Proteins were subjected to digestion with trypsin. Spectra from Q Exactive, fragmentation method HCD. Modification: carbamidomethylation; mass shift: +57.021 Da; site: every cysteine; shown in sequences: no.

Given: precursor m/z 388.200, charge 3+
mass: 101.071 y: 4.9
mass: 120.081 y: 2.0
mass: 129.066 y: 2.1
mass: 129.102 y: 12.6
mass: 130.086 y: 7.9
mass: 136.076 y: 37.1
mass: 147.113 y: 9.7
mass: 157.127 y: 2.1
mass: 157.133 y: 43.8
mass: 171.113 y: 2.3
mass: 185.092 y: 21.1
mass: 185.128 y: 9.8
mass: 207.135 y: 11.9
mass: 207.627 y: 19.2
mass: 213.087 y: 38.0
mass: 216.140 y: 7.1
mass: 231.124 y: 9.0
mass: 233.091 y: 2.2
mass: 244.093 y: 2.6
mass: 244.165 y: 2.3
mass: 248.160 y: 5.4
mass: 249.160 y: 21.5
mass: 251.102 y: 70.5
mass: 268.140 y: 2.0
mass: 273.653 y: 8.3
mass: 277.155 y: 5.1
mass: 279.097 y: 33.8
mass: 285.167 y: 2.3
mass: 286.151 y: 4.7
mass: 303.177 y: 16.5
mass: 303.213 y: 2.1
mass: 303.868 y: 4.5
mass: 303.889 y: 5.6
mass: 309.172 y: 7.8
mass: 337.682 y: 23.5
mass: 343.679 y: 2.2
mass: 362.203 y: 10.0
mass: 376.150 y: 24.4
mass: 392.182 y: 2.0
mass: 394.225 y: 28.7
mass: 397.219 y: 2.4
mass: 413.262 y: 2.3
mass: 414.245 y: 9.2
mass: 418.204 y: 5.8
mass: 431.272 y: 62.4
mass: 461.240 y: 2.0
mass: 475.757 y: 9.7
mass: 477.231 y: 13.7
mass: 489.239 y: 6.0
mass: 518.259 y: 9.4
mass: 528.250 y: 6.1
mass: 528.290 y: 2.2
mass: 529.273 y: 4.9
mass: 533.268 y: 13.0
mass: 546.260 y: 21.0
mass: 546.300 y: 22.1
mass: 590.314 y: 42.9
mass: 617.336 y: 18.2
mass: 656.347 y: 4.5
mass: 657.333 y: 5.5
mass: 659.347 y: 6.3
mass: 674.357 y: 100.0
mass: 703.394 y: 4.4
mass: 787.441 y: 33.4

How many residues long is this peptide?
10 residues long.

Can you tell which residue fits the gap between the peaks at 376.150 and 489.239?
Subtraction gives 113.089, which matches the residue mass of leucine or isoleucine (L/I) (113.084).

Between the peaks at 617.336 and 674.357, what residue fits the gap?
Gap of 57.021 observed, consistent with residue mass 57.021 for glycine (G).

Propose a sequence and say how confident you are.
PDYLGADQRK, very strong

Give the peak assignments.
mz,ion
674.36,y6
251.10,internal DY-CO
431.27,y3
213.09,b2
136.08,Y immonium
279.10,internal DY
787.44,y7
394.23,y7++
376.15,b3
337.68,y6++
546.30,y4
249.16,internal YL-CO
185.09,a2
546.26,b5
207.63,y3-NH3++
617.34,y5
533.27,y9++
129.10,y1-H2O
475.76,y8++
147.11,y1
518.26,a5
414.25,y3-NH3
273.65,y4++
130.09,y1-NH3
309.17,y5++
216.14,y3++
528.25,b5-H2O
489.24,b4
657.33,y6-NH3
277.16,internal YL
529.27,y4-NH3
101.07,Q immonium
656.35,y6-H2O
244.09,internal DQ
413.26,y3-H2O
285.17,internal QR
171.11,internal LG
528.29,y4-H2O
303.21,y2
129.07,internal GA
392.18,internal DYL
461.24,a4

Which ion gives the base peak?
The ion at m/z 674.357 is y6, corresponding to the last 6 residues (GADQRK), charge 1+.

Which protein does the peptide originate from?
26S proteasome regulatory subunit 7 (PSMC2, P35998), residues 2 to 11.

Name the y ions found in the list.
y1, y2, y3, y4, y5, y6, y7, y8 and y9.

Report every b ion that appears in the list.
b2, b3, b4 and b5.